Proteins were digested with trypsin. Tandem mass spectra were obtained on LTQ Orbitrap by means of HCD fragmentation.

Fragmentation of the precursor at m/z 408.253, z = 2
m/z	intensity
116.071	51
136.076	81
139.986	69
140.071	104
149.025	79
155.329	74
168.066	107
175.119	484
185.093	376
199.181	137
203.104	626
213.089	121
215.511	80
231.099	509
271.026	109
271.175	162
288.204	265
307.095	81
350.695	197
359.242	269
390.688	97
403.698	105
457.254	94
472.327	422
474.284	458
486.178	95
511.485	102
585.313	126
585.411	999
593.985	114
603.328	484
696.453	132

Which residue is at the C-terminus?
R = arginine.

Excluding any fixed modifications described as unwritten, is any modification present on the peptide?
No, there is none to report.

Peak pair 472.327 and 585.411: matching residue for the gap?
The spacing comes out at 113.084. That corresponds to leucine or isoleucine (L/I), residue mass 113.084.

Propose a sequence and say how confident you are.
TELIALR
Conf.: 0.99

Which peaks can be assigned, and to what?
175.119 (y1+) | 288.204 (y2+) | 359.242 (y3+) | 472.327 (y4+) | 585.411 (y5+) | 231.099 (b2+) | 271.175 (y2-NH3+) | 213.089 (b2-H2O+) | 203.104 (a2+)

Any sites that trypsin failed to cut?
Zero.

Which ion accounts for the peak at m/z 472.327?
Ion y4+ is the peak at m/z 472.327: the last 4 residues (IALR), charge 1+.